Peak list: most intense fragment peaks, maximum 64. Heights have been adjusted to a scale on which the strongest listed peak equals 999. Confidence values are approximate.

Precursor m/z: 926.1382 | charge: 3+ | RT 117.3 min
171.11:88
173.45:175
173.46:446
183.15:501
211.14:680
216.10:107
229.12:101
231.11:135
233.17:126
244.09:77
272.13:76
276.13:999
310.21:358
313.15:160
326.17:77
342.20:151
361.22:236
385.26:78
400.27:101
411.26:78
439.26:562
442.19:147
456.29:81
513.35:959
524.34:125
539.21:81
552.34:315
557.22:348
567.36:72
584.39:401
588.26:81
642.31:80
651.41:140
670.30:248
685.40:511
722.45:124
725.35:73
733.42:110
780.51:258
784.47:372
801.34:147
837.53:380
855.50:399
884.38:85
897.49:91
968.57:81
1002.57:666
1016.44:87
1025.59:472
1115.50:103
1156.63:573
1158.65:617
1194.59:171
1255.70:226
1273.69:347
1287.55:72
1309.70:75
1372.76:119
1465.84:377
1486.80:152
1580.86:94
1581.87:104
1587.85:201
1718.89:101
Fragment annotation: 400.27 is y3 +RPK; 513.35 is y4 +I; 685.40 is y6 +GD; 784.47 is y7 +V; 855.50 is y8 +A; 1002.57 is y9 +F; 1273.69 is y12 +DGV; 1372.76 is y13 +V; 1486.80 is y14 +N; 1587.85 is y15 +T; 1718.89 is y16 +M; 1194.59 is y22(2+); 276.13 is b3 +AGF; 272.13 is internal-VDG; 313.15 is internal-PTN; 442.19 is internal-PTNE; 557.22 is internal-PTNED; 670.30 is internal-PTNEDL
Possible sequences:
1. AGFIPTNEDLMTNVDGVFAVGDIRPK	confident
Mods: none; Molecular formula: C123H194N32O39S; Calculated mass: 2775.3902 Da; Precursor error: +0.9 ppm; Source protein: Putative alkyl hydroperoxide reductase F subunit (trxB, D5RDF1); Position in protein: 259-284

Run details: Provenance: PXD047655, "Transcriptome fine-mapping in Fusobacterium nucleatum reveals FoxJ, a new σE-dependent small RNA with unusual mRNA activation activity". The biological source of the sample is Fusobacterium nucleatum subsp. nucleatum ATCC 23726. Proteins were proteolysed with trypsin. Instrument = Orbitrap Fusion; fragmentation = HCD.